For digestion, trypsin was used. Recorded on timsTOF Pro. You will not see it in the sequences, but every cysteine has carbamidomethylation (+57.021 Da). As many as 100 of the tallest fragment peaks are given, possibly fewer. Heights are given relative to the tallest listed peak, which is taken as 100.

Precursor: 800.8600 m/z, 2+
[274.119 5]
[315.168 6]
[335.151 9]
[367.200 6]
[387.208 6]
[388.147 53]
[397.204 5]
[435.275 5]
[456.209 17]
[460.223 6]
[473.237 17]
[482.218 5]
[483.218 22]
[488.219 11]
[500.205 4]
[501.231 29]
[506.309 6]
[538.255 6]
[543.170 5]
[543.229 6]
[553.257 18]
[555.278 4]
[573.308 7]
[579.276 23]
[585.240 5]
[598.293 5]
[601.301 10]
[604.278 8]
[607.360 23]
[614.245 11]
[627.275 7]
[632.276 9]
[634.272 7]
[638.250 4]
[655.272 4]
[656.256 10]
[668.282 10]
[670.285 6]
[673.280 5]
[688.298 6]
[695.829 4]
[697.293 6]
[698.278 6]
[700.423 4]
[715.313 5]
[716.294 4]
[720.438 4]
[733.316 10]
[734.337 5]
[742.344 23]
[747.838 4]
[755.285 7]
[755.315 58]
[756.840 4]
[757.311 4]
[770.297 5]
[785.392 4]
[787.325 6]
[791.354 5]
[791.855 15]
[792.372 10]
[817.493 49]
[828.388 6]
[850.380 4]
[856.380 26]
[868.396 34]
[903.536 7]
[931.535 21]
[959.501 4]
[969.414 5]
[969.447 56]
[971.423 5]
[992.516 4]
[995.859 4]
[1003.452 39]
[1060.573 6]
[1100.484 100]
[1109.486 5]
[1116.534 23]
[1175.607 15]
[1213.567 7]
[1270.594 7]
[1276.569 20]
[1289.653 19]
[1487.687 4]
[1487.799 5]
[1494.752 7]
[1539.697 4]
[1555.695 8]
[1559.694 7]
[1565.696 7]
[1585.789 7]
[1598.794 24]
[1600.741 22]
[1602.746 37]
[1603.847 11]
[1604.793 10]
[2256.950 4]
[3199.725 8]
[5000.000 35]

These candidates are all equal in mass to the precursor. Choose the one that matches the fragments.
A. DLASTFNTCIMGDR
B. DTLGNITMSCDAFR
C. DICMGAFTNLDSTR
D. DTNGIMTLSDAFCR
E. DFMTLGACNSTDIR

D. Counting the matched b and y ions gives 1 for A, 4 for B, 0 for C, 14 for D and 0 for E.

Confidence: 99%
Identified fragments: y2+ (335.151) | b4+ (388.147) | a5+ (473.237) | y3+ (482.218) | b5-H2O+ (483.218) | b5+ (501.231) | y4+ (553.257) | a6+ (604.278) | b6+ (632.276) | y5+ (668.282) | b7-H2O+ (715.313) | b7-NH3+ (716.294) | b7+ (733.316) | y13-H2O++ (734.337) | y6+ (755.315) | p-H2O++ (791.855) | b8-H2O+ (828.388) | y7-H2O+ (850.380) | y7+ (868.396) | y8+ (969.447) | y9+ (1100.484) | y10+ (1213.567) | y11+ (1270.594)